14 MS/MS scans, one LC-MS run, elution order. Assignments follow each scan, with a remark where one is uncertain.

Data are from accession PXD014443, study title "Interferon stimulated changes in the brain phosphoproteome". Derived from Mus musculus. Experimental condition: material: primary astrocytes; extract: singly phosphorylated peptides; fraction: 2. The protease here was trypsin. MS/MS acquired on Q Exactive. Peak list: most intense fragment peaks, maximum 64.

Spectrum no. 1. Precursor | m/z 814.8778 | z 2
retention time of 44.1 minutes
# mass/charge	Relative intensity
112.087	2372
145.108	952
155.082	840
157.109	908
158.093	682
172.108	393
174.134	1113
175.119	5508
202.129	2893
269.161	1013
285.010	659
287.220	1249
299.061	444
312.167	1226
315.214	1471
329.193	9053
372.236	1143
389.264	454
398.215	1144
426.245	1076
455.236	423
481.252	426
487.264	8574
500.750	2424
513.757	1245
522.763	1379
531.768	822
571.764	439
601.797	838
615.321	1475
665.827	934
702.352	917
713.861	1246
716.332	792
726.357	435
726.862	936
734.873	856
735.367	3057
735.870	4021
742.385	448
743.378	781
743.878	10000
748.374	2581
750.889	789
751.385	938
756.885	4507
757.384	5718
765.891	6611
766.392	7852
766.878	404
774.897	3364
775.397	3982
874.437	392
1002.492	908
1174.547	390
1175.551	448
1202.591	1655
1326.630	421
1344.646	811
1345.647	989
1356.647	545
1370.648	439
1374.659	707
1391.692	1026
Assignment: [+144.1021]-GLGDQSSSRTS[+79.9663]PGR
Confidence in the match: 80%
Lower-ranked matches: [+144.1021]-GLGDQSS[+79.9663]SRTSPGR (15%)
These differ only in where the modification sits.
Measured neutral mass: 1627.741 Da
Peak identities for the leading candidate: y_1 at 175.119; y_3 at 329.193; b_1 at 202.129; b_2 at 315.214; b_3 at 372.236; b_4 at 487.264; b_5 at 615.321; b_6 at 702.352; y_1-H2O at 157.109; y_1-NH3 at 158.093; y_3-NH3 at 312.167; y_4-H3PO4 at 398.215; y_10-H3PO4++ at 522.763; b_11-H3PO4 at 1202.591; b_11-H3PO4++ at 601.797; a_1 at 174.134; a_2 at 287.220; parent-H3PO4++ at 765.891; Imm-R-NH3 at 112.087; whole tag at 145.108; parent-H3PO4++ isotope at 766.392

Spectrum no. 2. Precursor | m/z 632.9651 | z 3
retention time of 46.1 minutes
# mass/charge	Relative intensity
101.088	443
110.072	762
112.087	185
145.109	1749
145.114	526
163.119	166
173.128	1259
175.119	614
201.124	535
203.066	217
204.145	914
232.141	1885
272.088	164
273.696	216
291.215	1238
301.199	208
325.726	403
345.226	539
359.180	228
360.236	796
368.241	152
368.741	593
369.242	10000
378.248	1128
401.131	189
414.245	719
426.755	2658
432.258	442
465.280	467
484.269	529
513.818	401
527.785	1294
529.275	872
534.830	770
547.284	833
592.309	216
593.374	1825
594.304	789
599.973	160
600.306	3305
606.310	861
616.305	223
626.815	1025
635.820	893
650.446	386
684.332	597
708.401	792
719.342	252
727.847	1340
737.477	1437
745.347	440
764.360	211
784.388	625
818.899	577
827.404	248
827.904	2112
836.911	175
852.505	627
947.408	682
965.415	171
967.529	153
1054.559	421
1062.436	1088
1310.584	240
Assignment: [+144.1021]-SLSDS[+79.9663]ESDDSK[+144.1021]SK[+144.1021]
Confidence in the match: 99%
Measured neutral mass: 1895.873 Da
Peak identities: y_1 at 291.215; y_2 at 378.248; y_3 at 650.446; y_3++ at 325.726; y_4 at 737.477; y_4++ at 369.242; y_5 at 852.505; y_5++ at 426.755; y_6 at 967.529; y_6++ at 484.269; y_7 at 1054.559; y_7++ at 527.785; y_8++ at 592.309; b_1 at 232.141; b_2 at 345.226; b_3 at 432.258; b_4 at 547.284; y_2-H2O at 360.236; y_9-H3PO4++ at 626.815; y_10-H3PO4++ at 684.332; y_11-H3PO4++ at 727.847; y_12-H3PO4++ at 784.388; b_3-H2O at 414.245; b_4-H2O at 529.275; b_5-H3PO4 at 616.305; b_6-H3PO4 at 745.347; b_8-H3PO4 at 947.408; b_9-H3PO4 at 1062.436; a_1 at 204.145; parent-H3PO4+++ at 600.306; int(LS-CO) at 173.128; int(LS) at 201.124; int(SD) at 203.066; whole tag at 145.109

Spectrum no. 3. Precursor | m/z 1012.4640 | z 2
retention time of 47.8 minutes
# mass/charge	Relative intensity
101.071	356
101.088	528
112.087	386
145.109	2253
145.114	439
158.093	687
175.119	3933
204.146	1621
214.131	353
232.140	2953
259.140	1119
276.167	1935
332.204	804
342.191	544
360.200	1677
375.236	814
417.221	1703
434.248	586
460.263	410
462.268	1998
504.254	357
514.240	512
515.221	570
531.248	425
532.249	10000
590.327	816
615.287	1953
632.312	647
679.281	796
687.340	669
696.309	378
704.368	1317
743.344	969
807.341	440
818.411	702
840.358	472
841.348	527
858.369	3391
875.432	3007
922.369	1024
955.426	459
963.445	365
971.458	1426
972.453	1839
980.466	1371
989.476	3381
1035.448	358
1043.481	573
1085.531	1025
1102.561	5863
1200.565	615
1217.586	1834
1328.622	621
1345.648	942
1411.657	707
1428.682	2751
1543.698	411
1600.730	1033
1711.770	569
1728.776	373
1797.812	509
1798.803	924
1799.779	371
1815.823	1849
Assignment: [+144.1021]-SQGDM[+15.9949]QDLNGNNQSVTR
Confidence in the match: 99%
Measured neutral mass: 2022.913 Da
Peak identities: y_1 at 175.119; y_2 at 276.167; y_3 at 375.236; y_4 at 462.268; y_5 at 590.327; y_6 at 704.368; y_7 at 818.411; y_8 at 875.432; y_9 at 989.476; y_10 at 1102.561; y_11 at 1217.586; y_12 at 1345.648; b_1 at 232.140; b_2 at 360.200; b_3 at 417.221; b_4 at 532.249; b_5 at 679.281; b_6 at 807.341; b_7 at 922.369; b_8 at 1035.448; y_1-NH3 at 158.093; y_2-NH3 at 259.140; y_6-NH3 at 687.340; y_9-H2O at 971.458; y_9-NH3 at 972.453; y_10-NH3 at 1085.531; y_11-NH3 at 1200.565; y_12-NH3 at 1328.622; y_13-CH4SO at 1428.682; y_15-CH4SO at 1600.730; b_2-H2O at 342.191; b_4-H2O at 514.240; b_4-NH3 at 515.221; b_5-CH4SO at 615.287; b_6-CH4SO at 743.344; b_7-CH4SO at 858.369; a_1 at 204.146; a_2 at 332.204; a_4 at 504.254; parent-CH4SO++ at 980.466; Imm-Q at 101.071; Imm-R-NH3 at 112.087; whole tag at 145.109

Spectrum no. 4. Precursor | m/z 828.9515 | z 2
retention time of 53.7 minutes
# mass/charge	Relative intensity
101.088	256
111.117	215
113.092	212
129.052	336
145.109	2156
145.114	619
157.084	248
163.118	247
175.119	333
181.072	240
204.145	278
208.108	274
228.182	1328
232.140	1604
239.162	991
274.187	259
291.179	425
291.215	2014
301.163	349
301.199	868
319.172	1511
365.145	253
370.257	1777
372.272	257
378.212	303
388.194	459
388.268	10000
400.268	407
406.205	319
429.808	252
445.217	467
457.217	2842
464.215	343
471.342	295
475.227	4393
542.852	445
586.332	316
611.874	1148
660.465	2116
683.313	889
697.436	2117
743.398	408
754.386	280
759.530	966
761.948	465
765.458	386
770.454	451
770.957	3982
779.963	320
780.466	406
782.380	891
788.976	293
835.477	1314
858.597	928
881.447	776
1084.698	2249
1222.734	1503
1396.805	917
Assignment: [+144.1021]-SSSS[+79.9663]PEVVK[+144.1021]PK[+144.1021]
Confidence in the match: 99%
Measured neutral mass: 1655.888 Da
Peak identities: y_1 at 291.215; y_2 at 388.268; y_3 at 660.465; y_4 at 759.530; y_5 at 858.597; y_5++ at 429.808; y_7 at 1084.698; y_7++ at 542.852; b_1 at 232.140; b_2 at 319.172; b_3 at 406.205; y_1-NH3 at 274.187; y_2-H2O at 370.257; b_2-H2O at 301.163; b_3-H2O at 388.194; b_4-H3PO4 at 475.227; b_9-H3PO4++ at 586.332; a_1 at 204.145; a_2 at 291.179; a_3 at 378.212; parent-H3PO4++ at 779.963; int(VK[+144.1021]) at 372.272; int(VVK[+144.1021]) at 471.342; int(PEVVK[+144.1021]) at 697.436; whole tag at 145.109; parent-H3PO4++ isotope at 780.466

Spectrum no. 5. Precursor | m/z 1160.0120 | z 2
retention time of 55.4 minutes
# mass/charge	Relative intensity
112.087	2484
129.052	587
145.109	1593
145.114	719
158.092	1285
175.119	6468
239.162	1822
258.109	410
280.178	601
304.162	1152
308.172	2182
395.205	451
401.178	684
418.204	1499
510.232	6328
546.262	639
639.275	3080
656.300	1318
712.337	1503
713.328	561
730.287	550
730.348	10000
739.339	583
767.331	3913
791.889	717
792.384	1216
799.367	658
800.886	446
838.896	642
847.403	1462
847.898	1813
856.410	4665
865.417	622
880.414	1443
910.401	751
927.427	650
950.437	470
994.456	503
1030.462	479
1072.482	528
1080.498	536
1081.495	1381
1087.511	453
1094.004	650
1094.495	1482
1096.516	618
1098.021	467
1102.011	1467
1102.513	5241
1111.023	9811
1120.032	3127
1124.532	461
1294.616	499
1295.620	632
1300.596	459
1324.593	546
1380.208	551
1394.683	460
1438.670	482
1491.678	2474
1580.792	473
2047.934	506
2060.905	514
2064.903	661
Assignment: [+144.1021]-YSDEQLNSGRQS[+79.9663]PSQNER
Confidence in the match: 99%
Measured neutral mass: 2318.009 Da
Peak identities: y_1 at 175.119; y_2 at 304.162; y_3 at 418.204; y_4 at 546.262; y_6 at 730.348; b_1 at 308.172; b_2 at 395.205; b_3 at 510.232; b_4 at 639.275; b_5 at 767.331; b_6 at 880.414; b_7 at 994.456; b_8 at 1081.495; b_10 at 1294.616; y_1-NH3 at 158.092; y_3-NH3 at 401.178; y_6-H2O at 712.337; y_6-NH3 at 713.328; y_7-H3PO4 at 799.367; y_8-H3PO4 at 927.427; y_14-H3PO4++ at 791.889; y_15-H3PO4++ at 856.410; a_1 at 280.178; a_5 at 739.339; parent-H3PO4++ at 1111.023; int(EQ) at 258.109; Imm-R-NH3 at 112.087; whole tag at 145.109; y_14-H3PO4++ isotope at 792.384; b_10 isotope at 1295.620

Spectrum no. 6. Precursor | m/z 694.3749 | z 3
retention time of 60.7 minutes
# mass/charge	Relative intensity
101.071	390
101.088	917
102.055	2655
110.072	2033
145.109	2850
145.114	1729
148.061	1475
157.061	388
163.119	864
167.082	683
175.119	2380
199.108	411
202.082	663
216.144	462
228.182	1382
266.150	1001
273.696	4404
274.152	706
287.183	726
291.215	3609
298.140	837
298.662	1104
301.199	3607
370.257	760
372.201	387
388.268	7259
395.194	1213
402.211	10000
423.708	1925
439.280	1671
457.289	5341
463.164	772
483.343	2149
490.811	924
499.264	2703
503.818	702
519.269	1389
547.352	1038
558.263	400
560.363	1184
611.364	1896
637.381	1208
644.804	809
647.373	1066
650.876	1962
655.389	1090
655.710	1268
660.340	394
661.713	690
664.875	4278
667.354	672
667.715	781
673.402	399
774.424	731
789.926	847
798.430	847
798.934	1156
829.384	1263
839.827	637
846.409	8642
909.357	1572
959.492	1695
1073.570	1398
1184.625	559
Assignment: [+144.1021]-ERTEADLPK[+144.1021]PTS[+79.9663]PK[+144.1021]
Confidence in the match: 98%
Measured neutral mass: 2080.103 Da
Peak identities: y_1 at 291.215; y_2 at 388.268; b_1 at 274.152; b_4 at 660.340; b_6 at 846.409; b_6++ at 423.708; b_7 at 959.492; b_9++ at 664.875; y_2-H2O at 370.257; y_3-H3PO4 at 457.289; y_5-H3PO4 at 655.389; y_9-NH3++ at 667.354; b_6-NH3 at 829.384; b_12-H3PO4++ at 798.430; parent-H3PO4+++ at 661.713; int(LPK[+144.1021]) at 483.343; Imm-E at 102.055; whole tag at 145.109; b_12-H3PO4++ isotope at 798.934

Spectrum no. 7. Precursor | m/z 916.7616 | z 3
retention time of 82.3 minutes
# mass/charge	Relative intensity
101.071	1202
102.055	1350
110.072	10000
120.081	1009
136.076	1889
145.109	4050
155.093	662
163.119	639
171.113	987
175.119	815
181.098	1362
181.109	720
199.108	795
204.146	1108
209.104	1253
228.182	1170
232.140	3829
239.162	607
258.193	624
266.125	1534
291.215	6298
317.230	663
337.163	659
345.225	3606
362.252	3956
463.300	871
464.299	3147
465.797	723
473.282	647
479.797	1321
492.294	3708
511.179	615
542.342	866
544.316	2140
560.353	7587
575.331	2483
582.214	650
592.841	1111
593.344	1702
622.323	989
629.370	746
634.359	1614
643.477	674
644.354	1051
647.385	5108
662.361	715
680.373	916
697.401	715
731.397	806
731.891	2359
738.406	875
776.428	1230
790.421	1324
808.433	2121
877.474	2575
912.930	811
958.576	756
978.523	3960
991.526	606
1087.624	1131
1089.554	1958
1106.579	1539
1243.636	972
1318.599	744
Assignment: [+144.1021]-SLFTSQS[+79.9663]SGEGEAHQTTESPTAK[+144.1021]
Confidence in the match: 60%
Lower-ranked matches: [+144.1021]-SLFTSQSS[+79.9663]GEGEAHQTTESPTAK[+144.1021] (40%)
These differ only in where the modification sits.
Measured neutral mass: 2747.263 Da
Peak identities for the leading candidate: y_1 at 291.215; y_2 at 362.252; y_3 at 463.300; y_4 at 560.353; y_5 at 647.385; y_6 at 776.428; y_7 at 877.474; y_8 at 978.523; y_9 at 1106.579; y_10 at 1243.636; y_10++ at 622.323; b_1 at 232.140; b_2 at 345.225; b_3 at 492.294; b_4 at 593.344; b_5 at 680.373; b_6 at 808.433; y_4-H2O at 542.342; y_5-H2O at 629.370; y_9-NH3 at 1089.554; b_4-H2O at 575.331; b_5-H2O at 662.361; b_6-H2O at 790.421; a_1 at 204.146; a_2 at 317.230; a_3 at 464.299; int(PT-CO) at 171.113; int(PT-H2O) at 181.098; int(AH-CO) at 181.109; int(PT) at 199.108; int(AH) at 209.104; int(HQ) at 266.125; int(AHQ) at 337.163; Imm-Q at 101.071; Imm-E at 102.055; Imm-H at 110.072; Imm-F at 120.081; whole tag at 145.109

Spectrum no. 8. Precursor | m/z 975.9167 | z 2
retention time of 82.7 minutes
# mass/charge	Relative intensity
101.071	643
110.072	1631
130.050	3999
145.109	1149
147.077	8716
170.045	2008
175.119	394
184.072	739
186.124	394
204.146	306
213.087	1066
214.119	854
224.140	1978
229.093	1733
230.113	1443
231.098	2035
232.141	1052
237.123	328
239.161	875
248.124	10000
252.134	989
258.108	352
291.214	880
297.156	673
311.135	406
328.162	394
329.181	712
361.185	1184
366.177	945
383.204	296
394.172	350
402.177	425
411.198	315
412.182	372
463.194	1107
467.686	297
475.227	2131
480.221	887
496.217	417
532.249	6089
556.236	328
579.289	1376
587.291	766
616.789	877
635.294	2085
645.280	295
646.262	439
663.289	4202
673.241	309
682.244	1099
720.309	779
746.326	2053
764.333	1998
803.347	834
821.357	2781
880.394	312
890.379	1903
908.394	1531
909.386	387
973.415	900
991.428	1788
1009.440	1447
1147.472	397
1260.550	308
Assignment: [+144.1021]-SENGMTGSTSS[+79.9663]LNNVTQ
Confidence in the match: 75%
Lower-ranked matches: [+144.1021]-SENGMTGSTS[+79.9663]SLNNVTQ (20%)
These differ only in where the modification sits.
Measured neutral mass: 1949.819 Da
Peak identities for the leading candidate: y_1 at 147.077; y_2 at 248.124; b_1 at 232.141; b_2 at 361.185; b_3 at 475.227; b_4 at 532.249; b_5 at 663.289; b_6 at 764.333; b_7 at 821.357; b_8 at 908.394; b_9 at 1009.440; y_1-NH3 at 130.050; y_2-H2O at 230.113; y_2-NH3 at 231.098; y_3-H2O at 329.181; b_5-H2O at 645.280; b_5-NH3 at 646.262; b_6-H2O at 746.326; b_7-H2O at 803.347; b_8-H2O at 890.379; b_9-H2O at 991.428; a_1 at 204.146; a_5 at 635.294; a_8 at 880.394; int(NV-CO) at 186.124; int(NV) at 214.119; int(NN) at 229.093; int(NNV) at 328.162; Imm-Q at 101.071; whole tag at 145.109

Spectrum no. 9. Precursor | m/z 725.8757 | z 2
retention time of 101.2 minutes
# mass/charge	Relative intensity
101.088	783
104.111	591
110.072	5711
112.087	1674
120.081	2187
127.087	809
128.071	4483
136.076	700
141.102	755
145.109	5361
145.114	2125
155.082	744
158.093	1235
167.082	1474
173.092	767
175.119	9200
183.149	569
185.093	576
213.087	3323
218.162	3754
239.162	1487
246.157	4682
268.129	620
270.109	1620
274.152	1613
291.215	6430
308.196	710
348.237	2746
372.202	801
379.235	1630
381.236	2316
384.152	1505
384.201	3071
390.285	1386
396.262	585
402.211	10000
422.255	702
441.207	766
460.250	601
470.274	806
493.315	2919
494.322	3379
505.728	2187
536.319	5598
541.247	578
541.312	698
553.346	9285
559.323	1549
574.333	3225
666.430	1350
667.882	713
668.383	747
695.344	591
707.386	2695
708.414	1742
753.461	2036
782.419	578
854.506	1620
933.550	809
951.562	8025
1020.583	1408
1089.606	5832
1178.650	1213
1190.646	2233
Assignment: [+144.1021]-TSS[+79.9663]PTSLPPLAR
Confidence in the match: 99%
Measured neutral mass: 1449.737 Da
Peak identities: y_1 at 175.119; y_5 at 553.346; y_6 at 666.430; y_7 at 753.461; y_8 at 854.506; y_9 at 951.562; b_1 at 246.157; y_1-NH3 at 158.093; y_5-NH3 at 536.319; y_9-H2O at 933.550; y_10-H3PO4 at 1020.583; b_3-H3PO4 at 402.211; b_11-H3PO4 at 1178.650; a_1 at 218.162; int(LPP) at 308.196; int(PPLA) at 379.235; Imm-R-NH3 at 112.087; whole tag at 145.109

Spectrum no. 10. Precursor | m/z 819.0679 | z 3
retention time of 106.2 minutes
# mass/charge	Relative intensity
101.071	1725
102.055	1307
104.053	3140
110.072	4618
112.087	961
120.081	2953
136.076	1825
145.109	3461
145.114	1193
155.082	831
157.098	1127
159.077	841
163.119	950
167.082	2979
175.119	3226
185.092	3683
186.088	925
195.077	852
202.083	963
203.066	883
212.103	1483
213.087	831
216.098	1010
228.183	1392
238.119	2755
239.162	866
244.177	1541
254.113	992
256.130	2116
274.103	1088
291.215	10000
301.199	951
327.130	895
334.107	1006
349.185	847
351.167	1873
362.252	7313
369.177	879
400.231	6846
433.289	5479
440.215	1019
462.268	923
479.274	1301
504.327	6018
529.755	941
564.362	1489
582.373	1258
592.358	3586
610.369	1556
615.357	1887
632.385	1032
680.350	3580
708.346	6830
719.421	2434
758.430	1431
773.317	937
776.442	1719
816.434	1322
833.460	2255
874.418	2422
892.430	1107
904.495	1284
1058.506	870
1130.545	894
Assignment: [+144.1021]-VSS[+79.9663]PLPSPSAMSDAANSQAAAK[+144.1021]
Confidence in the match: 85%
Lower-ranked matches: [+144.1021]-VS[+79.9663]SPLPSPSAMSDAANSQAAAK[+144.1021] (15%)
These differ only in where the modification sits.
Measured neutral mass: 2454.182 Da
Peak identities for the leading candidate: y_1 at 291.215; y_2 at 362.252; y_3 at 433.289; y_4 at 504.327; y_5 at 632.385; y_6 at 719.421; y_7 at 833.460; y_8 at 904.495; y_17++ at 874.418; b_1 at 244.177; b_5 at 708.346; b_7 at 892.430; y_5-NH3 at 615.357; y_7-NH3 at 816.434; b_3-H3PO4 at 400.231; b_5-H3PO4 at 610.369; b_9-H2O at 1058.506; a_5 at 680.350; int(PS-CO) at 157.098; int(SA) at 159.077; int(PS-H2O) at 167.082; int(PS) at 185.092; int(AN) at 186.088; int(NS) at 202.083; int(SD) at 203.066; int(SQ) at 216.098; int(PSA-H2O) at 238.119; int(PSA) at 256.130; int(SDA) at 274.103; int(MSD) at 334.107; int(PSPS) at 369.177; int(PSPSA) at 440.215; Imm-Q at 101.071; Imm-M at 104.053; whole tag at 145.109

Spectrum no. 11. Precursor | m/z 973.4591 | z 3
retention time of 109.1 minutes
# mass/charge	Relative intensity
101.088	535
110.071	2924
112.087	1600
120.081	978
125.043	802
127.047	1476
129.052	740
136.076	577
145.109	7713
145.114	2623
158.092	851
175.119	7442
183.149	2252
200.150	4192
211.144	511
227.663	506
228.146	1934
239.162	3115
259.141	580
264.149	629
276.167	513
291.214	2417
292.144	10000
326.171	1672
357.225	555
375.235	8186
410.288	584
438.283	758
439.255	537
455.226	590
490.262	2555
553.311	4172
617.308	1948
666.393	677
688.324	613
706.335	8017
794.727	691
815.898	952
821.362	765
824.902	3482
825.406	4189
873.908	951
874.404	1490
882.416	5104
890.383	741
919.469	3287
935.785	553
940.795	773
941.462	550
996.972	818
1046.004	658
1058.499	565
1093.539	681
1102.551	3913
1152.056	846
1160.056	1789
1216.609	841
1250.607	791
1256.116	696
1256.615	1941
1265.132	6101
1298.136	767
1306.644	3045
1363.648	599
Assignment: [+144.1021]-M[+15.9949]PIDLVIDDREGGSK[+144.1021]S[+79.9663]DSEDVTR
Confidence in the match: 80%
Lower-ranked matches: [+144.1021]-M[+15.9949]PIDLVIDDREGGS[+79.9663]K[+144.1021]SDSEDVTR (20%)
These differ only in where the modification sits.
Measured neutral mass: 2917.355 Da
Peak identities for the leading candidate: y_1 at 175.119; y_2 at 276.167; y_3 at 375.235; y_4 at 490.262; y_6 at 706.335; y_7 at 821.362; b_1 at 292.144; b_4 at 617.308; y_1-NH3 at 158.092; y_2-NH3 at 259.141; y_3-H2O at 357.225; y_6-H2O at 688.324; y_8-H3PO4 at 890.383; y_11-H3PO4 at 1306.644; y_12-H3PO4 at 1363.648; y_14-H3PO4++ at 824.902; y_15-H3PO4++ at 882.416; y_18-H3PO4++ at 1046.004; y_19-H3PO4++ at 1102.551; y_20-H3PO4++ at 1160.056; y_21-H3PO4++ at 1216.609; y_22-H3PO4++ at 1265.132; b_3-CH4SO at 438.283; b_4-CH4SO at 553.311; b_5-CH4SO at 666.393; a_1 at 264.149; parent-H3PO4+++ at 940.795; int(PI-CO) at 183.149; int(PI) at 211.144; int(PID) at 326.171; int(PIDL) at 439.255; Imm-R-NH3 at 112.087; whole tag at 145.109; y_14-H3PO4++ isotope at 825.406

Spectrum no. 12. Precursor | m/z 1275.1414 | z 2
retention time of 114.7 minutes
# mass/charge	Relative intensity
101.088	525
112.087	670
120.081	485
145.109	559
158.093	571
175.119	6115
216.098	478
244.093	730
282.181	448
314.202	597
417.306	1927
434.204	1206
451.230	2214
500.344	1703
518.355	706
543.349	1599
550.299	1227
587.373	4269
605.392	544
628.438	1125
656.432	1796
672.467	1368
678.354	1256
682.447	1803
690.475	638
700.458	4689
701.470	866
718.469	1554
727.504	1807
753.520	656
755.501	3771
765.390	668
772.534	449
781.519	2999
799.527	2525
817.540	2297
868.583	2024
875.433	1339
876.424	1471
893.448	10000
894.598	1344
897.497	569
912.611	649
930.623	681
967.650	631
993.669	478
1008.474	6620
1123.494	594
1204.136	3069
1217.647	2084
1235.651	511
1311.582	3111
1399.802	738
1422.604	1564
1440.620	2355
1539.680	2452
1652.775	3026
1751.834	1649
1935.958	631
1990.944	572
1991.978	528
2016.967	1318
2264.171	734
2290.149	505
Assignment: [+144.1021]-K[+144.1021]TS[+79.9663]LVIVESTDDQSQVFER
Confidence in the match: 95%
Measured neutral mass: 2548.268 Da
Peak identities: y_1 at 175.119; y_3 at 451.230; y_4 at 550.299; y_5 at 678.354; y_6 at 765.390; y_7 at 893.448; y_8 at 1008.474; y_9 at 1123.494; y_11 at 1311.582; y_12 at 1440.620; y_13 at 1539.680; y_14 at 1652.775; y_15 at 1751.834; y_15++ at 876.424; b_1 at 417.306; b_2 at 518.355; b_5 at 897.497; y_1-NH3 at 158.093; y_3-NH3 at 434.204; y_7-H2O at 875.433; y_12-H2O at 1422.604; b_2-H2O at 500.344; b_3-H3PO4 at 587.373; b_4-H3PO4 at 700.458; b_5-H3PO4 at 799.527; b_6-H3PO4 at 912.611; int(QS) at 216.098; int(DQ) at 244.093; Imm-R-NH3 at 112.087; Imm-F at 120.081; whole tag at 145.109

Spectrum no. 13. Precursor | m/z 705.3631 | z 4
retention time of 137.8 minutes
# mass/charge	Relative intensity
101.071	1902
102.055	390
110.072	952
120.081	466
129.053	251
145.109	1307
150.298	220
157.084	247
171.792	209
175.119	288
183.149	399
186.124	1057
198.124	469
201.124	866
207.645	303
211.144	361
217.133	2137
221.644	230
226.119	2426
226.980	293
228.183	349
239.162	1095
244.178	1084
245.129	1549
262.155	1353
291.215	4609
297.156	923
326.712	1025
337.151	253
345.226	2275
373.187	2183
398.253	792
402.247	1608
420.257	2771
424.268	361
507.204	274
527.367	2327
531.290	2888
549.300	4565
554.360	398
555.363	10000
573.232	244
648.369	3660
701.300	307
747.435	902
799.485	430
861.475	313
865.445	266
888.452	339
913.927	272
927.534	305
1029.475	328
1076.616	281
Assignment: [+144.1021]-VTPLPFQPQAS[+79.9663]SHETLNVVEEK[+144.1021]
Confidence in the match: 35%
Lower-ranked matches: [+144.1021]-VTPLPFQPQASS[+79.9663]HETLNVVEEK[+144.1021] (35%); [+144.1021]-VTPLPFQPQASSHET[+79.9663]LNVVEEK[+144.1021] (25%)
These differ only in where the modification sits.
Measured neutral mass: 2817.423 Da
Peak identities for the leading candidate: y_1 at 291.215; y_2 at 420.257; y_3 at 549.300; y_4 at 648.369; y_5 at 747.435; y_6 at 861.475; b_1 at 244.178; b_2 at 345.226; b_4 at 555.363; b_6 at 799.485; b_7 at 927.534; y_2-H2O at 402.247; y_3-H2O at 531.290; b_3-H2O at 424.268; b_15-H2O++ at 913.927; a_4 at 527.367; int(PL-CO) at 183.149; int(QP-CO) at 198.124; int(PL) at 211.144; int(PF-CO) at 217.133; int(QP) at 226.119; int(PF) at 245.129; int(PQA) at 297.156; int(PFQ) at 373.187; Imm-Q at 101.071; Imm-E at 102.055; Imm-H at 110.072; Imm-F at 120.081; whole tag at 145.109

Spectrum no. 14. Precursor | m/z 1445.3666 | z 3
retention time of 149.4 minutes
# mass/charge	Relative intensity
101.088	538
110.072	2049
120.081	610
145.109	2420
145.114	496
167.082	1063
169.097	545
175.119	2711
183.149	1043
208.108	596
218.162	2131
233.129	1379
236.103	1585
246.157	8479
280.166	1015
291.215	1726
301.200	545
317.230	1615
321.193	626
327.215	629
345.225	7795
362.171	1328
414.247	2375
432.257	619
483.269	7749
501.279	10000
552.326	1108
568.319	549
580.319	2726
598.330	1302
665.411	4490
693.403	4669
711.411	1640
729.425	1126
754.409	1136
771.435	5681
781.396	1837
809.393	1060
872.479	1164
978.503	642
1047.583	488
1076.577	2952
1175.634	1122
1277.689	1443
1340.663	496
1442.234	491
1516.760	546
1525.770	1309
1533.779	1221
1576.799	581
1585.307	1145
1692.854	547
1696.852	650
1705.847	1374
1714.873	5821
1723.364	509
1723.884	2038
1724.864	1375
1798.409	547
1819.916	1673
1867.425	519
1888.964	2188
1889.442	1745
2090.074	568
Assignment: [+144.1021]-TVSS[+79.9663]PIPYTPS[+79.9663]PSSSRPISPGLSYASHTVGFTPPTSLTR
Confidence in the match: 15%
Lower-ranked matches: [+144.1021]-TVSS[+79.9663]PIPYTPSPSSSRPISPGLSYAS[+79.9663]HTVGFTPPTSLTR (15%); [+144.1021]-TVSS[+79.9663]PIPYTPSPSSSRPIS[+79.9663]PGLSYASHTVGFTPPTSLTR (10%); [+144.1021]-TVSS[+79.9663]PIPYTPSPSSSRPISPGLSYASHT[+79.9663]VGFTPPTSLTR (10%)
These differ only in where the modification sits.
Measured neutral mass: 4333.078 Da
Peak identities for the leading candidate: y_1 at 175.119; y_7 at 771.435; y_8 at 872.479; y_10 at 1076.577; y_11 at 1175.634; b_1 at 246.157; b_2 at 345.225; b_3 at 432.257; b_6 at 809.393; y_5-H2O++ at 280.166; y_7-NH3 at 754.409; y_28-NH3++ at 1442.234; y_30-H3PO4++ at 1533.779; b_2-H2O at 327.215; b_3-H2O at 414.247; b_4-H3PO4 at 501.279; b_5-H3PO4 at 598.330; b_6-H3PO4 at 711.411; a_1 at 218.162; a_2 at 317.230; a_6 at 781.396; int(PYT) at 362.171; Imm-H at 110.072; Imm-F at 120.081; whole tag at 145.109